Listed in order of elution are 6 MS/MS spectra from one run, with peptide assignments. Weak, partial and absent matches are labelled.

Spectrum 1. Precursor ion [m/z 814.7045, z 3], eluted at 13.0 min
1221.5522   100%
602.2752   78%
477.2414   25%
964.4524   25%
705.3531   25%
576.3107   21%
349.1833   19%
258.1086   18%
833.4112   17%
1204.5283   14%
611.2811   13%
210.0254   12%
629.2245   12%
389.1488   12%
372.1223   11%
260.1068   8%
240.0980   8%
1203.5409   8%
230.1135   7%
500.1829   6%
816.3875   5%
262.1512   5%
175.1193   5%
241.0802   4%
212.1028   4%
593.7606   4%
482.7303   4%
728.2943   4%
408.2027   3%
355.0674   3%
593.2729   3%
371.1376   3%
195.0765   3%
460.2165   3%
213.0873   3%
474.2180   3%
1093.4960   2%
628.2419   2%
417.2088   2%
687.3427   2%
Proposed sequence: unknown
Observed mass: 2441.092 Da

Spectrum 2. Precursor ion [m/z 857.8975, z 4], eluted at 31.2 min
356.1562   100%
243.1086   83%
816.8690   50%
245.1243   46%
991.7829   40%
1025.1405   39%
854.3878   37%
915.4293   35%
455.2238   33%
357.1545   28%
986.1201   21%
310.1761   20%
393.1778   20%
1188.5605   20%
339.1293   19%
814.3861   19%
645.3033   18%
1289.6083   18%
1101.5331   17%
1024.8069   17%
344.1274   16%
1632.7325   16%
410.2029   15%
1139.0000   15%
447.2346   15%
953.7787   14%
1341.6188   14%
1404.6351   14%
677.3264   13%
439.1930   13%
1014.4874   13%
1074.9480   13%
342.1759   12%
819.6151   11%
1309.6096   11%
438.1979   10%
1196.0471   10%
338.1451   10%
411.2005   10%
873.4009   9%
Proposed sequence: none found
Observed mass: 3427.561 Da

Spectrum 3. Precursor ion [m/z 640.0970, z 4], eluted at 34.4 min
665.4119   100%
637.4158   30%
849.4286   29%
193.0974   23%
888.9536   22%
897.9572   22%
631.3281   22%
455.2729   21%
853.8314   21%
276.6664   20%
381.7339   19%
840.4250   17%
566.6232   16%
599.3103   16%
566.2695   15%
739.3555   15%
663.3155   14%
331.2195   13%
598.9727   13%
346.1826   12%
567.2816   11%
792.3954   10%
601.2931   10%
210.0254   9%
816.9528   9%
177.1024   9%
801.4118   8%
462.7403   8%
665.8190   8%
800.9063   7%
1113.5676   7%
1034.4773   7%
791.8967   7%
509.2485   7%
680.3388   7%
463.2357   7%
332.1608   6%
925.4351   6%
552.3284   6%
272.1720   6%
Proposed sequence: none found
Observed mass: 2556.359 Da

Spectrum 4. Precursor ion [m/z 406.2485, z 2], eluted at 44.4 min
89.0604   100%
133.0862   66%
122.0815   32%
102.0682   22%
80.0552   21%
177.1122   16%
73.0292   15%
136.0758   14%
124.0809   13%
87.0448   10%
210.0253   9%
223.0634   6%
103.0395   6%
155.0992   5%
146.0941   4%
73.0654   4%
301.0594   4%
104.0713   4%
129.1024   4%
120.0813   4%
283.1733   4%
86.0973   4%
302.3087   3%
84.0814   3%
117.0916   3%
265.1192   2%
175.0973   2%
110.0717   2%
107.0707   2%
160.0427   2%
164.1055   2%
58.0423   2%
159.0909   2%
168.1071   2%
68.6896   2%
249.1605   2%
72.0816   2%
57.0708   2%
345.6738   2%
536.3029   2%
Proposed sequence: unidentified
Observed mass: 810.482 Da

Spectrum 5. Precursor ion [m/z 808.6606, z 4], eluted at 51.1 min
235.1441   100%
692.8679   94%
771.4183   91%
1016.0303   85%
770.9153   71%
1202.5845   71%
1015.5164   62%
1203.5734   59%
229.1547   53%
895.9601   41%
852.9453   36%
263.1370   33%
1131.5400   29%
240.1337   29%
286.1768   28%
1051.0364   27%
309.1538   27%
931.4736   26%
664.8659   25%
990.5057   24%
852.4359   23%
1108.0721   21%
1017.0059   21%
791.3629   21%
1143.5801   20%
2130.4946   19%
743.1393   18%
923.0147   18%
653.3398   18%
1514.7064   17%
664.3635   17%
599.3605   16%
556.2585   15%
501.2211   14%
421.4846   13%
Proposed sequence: VYTADPYHALAPAASYGVGAVASLYR(me2)GGYSR
Confidence: 0.30
Could also be: anything else (confidence 0.70)
Observed mass: 3230.613 Da
Ion assignments:
235.14	a2
240.13	internal-APA
263.14	b2
653.34	internal-PYHALA
664.36	y12^2+
664.87	y12^2+ isotope
692.87	y13^2+
770.92	y15^2+
771.42	y15^2+ isotope
852.44	y16^2+
852.95	y16^2+ isotope
895.96	y17^2+
931.47	y18^2+
990.51	y29^3+
1015.52	y20^2+
1051.04	y21^2+
1131.54	b10
1202.58	b11

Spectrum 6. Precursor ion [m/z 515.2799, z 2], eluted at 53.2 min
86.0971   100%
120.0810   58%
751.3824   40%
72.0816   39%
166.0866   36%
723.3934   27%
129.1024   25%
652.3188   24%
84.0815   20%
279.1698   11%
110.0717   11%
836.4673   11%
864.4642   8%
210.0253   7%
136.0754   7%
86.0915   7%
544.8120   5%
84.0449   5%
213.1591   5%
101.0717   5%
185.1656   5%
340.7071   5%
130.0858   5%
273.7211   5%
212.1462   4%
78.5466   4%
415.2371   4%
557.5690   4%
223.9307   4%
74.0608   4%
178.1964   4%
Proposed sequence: SRGFGFVLF
Confidence: 0.50
Could also be: anything else (confidence 0.50)
Observed mass: 1028.545 Da
Ion assignments:
72.08	imm V
86.10	imm L/I
120.08	imm F
166.09	y1
185.17	internal-VL-CO
213.16	internal-VL
279.17	y2
652.32	b6
723.39	a7
751.38	b7
864.46	b8

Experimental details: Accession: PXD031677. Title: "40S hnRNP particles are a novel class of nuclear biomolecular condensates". Biological source: Homo sapiens. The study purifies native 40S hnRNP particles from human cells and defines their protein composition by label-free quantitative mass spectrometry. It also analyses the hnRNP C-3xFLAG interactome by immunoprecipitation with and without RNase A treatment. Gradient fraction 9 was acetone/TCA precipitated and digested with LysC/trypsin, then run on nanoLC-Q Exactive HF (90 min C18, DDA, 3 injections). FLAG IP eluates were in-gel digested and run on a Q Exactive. Cleaved with trypsin.